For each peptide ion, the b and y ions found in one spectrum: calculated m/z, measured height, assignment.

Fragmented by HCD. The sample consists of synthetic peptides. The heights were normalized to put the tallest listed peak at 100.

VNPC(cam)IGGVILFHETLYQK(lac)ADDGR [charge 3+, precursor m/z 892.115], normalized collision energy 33
(175.119,21%) = y1
(214.119,58%) = b2
(232.140,100%) = y2
(311.171,16%) = b3
(347.167,76%) = y3
(462.194,31%) = y4
(641.308,33%) = b6
(733.348,29%) = y6
(752.855,33%) = y12(2+)
(861.406,35%) = y7
(910.482,27%) = b9
(1024.469,47%) = y8
(1046.029,64%) = y18(2+)
(1102.571,35%) = y19(2+)
(1137.553,53%) = y9
(1164.588,32%) = b20(2+)
(1238.601,89%) = y10
(1367.644,97%) = y11
(1504.703,89%) = y12
(1651.771,56%) = y13
(1764.855,43%) = y14

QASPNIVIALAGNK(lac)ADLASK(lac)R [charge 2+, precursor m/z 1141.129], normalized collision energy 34
(175.119,22%) = y1
(200.103,9%) = b2
(287.135,7%) = b3
(375.235,5%) = y2
(462.267,15%) = y3
(533.304,14%) = y4
(611.315,7%) = b6
(646.388,42%) = y5
(710.383,9%) = b7
(761.415,12%) = y6
(823.467,6%) = b8
(832.452,17%) = y7
(1032.568,8%) = y8
(1146.611,13%) = y9
(1203.633,78%) = y10
(1274.670,100%) = y11
(1387.754,57%) = y12
(1458.791,97%) = y13
(1571.875,80%) = y14
(1670.944,57%) = y15
(1784.028,9%) = y16
(1995.123,10%) = y18

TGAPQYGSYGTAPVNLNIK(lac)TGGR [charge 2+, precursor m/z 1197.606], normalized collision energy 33
(159.076,4%) = b2
(175.119,3%) = y1
(230.114,4%) = b3
(232.140,1%) = y2
(289.162,9%) = y3
(327.166,3%) = b4
(390.210,15%) = y4
(455.225,6%) = b5
(590.326,18%) = y5
(618.288,5%) = b6
(620.854,1%) = y11(2+)
(675.310,1%) = b7
(703.410,9%) = y6
(762.342,2%) = b8
(817.453,17%) = y7
(925.405,5%) = b9
(930.537,9%) = y8
(970.497,1%) = y18(2+)
(1044.580,19%) = y9
(1083.053,7%) = y20(2+)
(1143.648,4%) = y10
(1154.511,1%) = b12
(1240.701,100%) = y11
(1311.738,33%) = y12
(1412.786,15%) = y13
(1469.807,47%) = y14
(1632.870,18%) = y15
(1719.902,13%) = y16
(1776.924,27%) = y17
(1939.987,10%) = y18

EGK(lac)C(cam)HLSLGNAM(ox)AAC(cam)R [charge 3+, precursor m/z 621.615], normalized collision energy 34
(175.119,62%) = y1
(187.071,3%) = b2
(203.597,6%) = y3(2+)
(312.633,100%) = y5(2+)
(348.152,6%) = y6(2+)
(387.187,7%) = b3
(433.684,4%) = y8(2+)
(590.284,33%) = y11(2+)
(695.296,11%) = y6
(866.361,7%) = y8

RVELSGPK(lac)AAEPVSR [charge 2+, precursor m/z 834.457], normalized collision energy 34
(175.119,64%) = y1
(385.219,26%) = b3
(458.272,91%) = y4
(505.785,16%) = b9(2+)
(585.336,10%) = b5
(729.389,12%) = y7
(939.526,13%) = b8
(1081.600,12%) = b10
(1083.579,14%) = y10
(1170.611,21%) = y11
(1210.643,100%) = b11
(1283.695,16%) = y12
(1493.796,14%) = b14
(1511.806,16%) = y14

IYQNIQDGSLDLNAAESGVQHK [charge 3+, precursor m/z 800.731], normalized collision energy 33
(147.113,24%) = y1
(277.155,39%) = b2
(284.172,40%) = y2
(328.180,4%) = y6(2+)
(405.213,30%) = b3
(412.230,25%) = y3
(428.220,6%) = y8(2+)
(463.738,6%) = y9(2+)
(511.299,8%) = y4
(519.256,40%) = b4
(568.320,26%) = y5
(577.302,5%) = y11(2+)
(632.340,26%) = b5
(634.815,5%) = y12(2+)
(655.352,78%) = y6
(691.357,5%) = y13(2+)
(763.384,12%) = y15(2+)
(784.395,63%) = y7
(820.897,9%) = y16(2+)
(855.432,100%) = y8
(884.927,6%) = y17(2+)
(926.469,65%) = y9
(932.447,3%) = b8
(941.469,7%) = y18(2+)
(998.490,9%) = y19(2+)
(1019.479,4%) = b9
(1040.512,75%) = y10
(1062.519,5%) = y20(2+)
(1153.596,57%) = y11
(1247.590,11%) = b11
(1268.623,52%) = y12
(1381.707,15%) = y13
(1468.739,7%) = y14
(1525.760,15%) = y15
(1640.787,14%) = y16

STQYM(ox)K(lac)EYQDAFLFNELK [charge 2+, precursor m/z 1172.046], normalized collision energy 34
(147.113,69%) = y1
(260.197,64%) = y2
(317.146,70%) = b3
(389.239,37%) = y3
(480.209,54%) = b4
(503.282,89%) = y4
(650.351,100%) = y5
(763.435,62%) = y6
(910.503,42%) = y7
(981.540,66%) = y8
(1096.567,31%) = y9
(1224.626,38%) = y10
(1387.689,48%) = y11
(1516.732,41%) = y12

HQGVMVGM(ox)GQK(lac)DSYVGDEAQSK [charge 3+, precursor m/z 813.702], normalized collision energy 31
(147.113,100%) = y1
(234.145,34%) = y2
(266.125,30%) = b2
(323.146,5%) = b3
(362.203,20%) = y3
(367.669,1%) = y7(2+)
(422.215,24%) = b4
(428.694,11%) = b8(2+)
(433.241,27%) = y4
(457.205,4%) = b9(2+)
(562.283,47%) = y5
(621.292,17%) = b11(2+)
(652.324,38%) = b6
(709.345,15%) = b7
(722.321,28%) = b13(2+)
(734.332,92%) = y7
(833.400,83%) = y8
(856.380,23%) = b8
(913.402,7%) = b9
(939.411,2%) = b17(2+)
(996.463,45%) = y9
(1041.460,25%) = b10
(1083.495,22%) = y10
(1087.491,11%) = y20(2+)
(1198.522,29%) = y11
(1356.604,6%) = b12

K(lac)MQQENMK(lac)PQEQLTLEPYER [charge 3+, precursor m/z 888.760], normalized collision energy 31
(175.119,28%) = y1
(304.162,7%) = y2
(332.164,14%) = b2
(359.165,5%) = b5(2+)
(416.187,1%) = b6(2+)
(454.230,3%) = y7(2+)
(460.222,15%) = b3
(467.225,3%) = y3
(564.278,100%) = y4
(574.801,1%) = y9(2+)
(581.765,1%) = b8(2+)
(588.281,14%) = b4
(630.292,1%) = b9(2+)
(639.322,3%) = y10(2+)
(693.320,46%) = y5
(694.321,17%) = b10(2+)
(703.352,3%) = y11(2+)
(717.324,16%) = b5
(751.878,32%) = y12(2+)
(758.842,1%) = b11(2+)
(806.404,40%) = y6
(831.367,12%) = b6
(851.936,4%) = y13(2+)
(907.452,67%) = y7
(962.407,28%) = b7
(974.478,2%) = y15(2+)
(1020.536,28%) = y8
(1038.999,1%) = y16(2+)
(1148.595,21%) = y9
(1162.523,27%) = b8
(1245.580,1%) = b19(2+)
(1259.576,1%) = b9
(1277.637,29%) = y10
(1387.634,1%) = b10
(1405.696,5%) = y11
(1502.749,26%) = y12
(1516.677,1%) = b11
(1702.865,1%) = y13